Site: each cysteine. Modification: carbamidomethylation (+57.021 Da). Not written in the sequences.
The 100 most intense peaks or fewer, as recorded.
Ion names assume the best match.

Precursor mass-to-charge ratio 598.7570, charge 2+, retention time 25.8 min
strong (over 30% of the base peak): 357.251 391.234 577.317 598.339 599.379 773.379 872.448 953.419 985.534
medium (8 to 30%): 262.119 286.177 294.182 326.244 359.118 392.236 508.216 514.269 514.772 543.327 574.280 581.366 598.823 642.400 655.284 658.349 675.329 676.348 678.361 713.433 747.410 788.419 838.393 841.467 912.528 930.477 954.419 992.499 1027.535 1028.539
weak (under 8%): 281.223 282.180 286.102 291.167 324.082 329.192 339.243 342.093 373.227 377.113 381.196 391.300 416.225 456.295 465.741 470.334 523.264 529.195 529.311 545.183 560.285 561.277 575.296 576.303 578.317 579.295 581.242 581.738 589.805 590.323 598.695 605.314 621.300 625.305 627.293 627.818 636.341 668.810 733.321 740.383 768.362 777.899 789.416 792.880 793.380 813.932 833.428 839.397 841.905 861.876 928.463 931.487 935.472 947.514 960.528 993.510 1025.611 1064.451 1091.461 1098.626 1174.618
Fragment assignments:
294.18  y2 +FK
391.23  y3 +P
577.32  y4 +W
678.36  y5 +T
838.39  y6 +C
953.42  y7 +D
359.12  b3 +DQD
373.23  y3-18
560.29  y4-17
1064.45  y8-17
342.09  b3-17
377.11  int(DCT)
392.24  y3 isotope
578.32  y4 isotope
839.40  y6 isotope
954.42  y7 isotope
Peptide call: DQDCTWPFK
Estimated probability: 99%
Modifications: only the fixed ones
Elemental formula: C53H73N13O17S
Monoisotopic mass: 1195.4968 Da
Precursor mass error: +2.2 ppm
Explained intensity: 25%
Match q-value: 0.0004
Source protein: Protein phosphatase 1 (pph1, Q1DAQ0)
Location: 64-72
Likely interfering peptide: TALAQALISGPR/2 at m/z 599.35, with b3 286.18, y3 329.19, y4 416.23, y5 529.31, y7 713.43, y9 912.53, y10 1025.61

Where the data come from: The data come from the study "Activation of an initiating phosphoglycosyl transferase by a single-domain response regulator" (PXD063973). This one is from Myxococcus xanthus DK 1622. Proteolysis: trypsin. These are HCD spectra acquired on Orbitrap Exploris 480.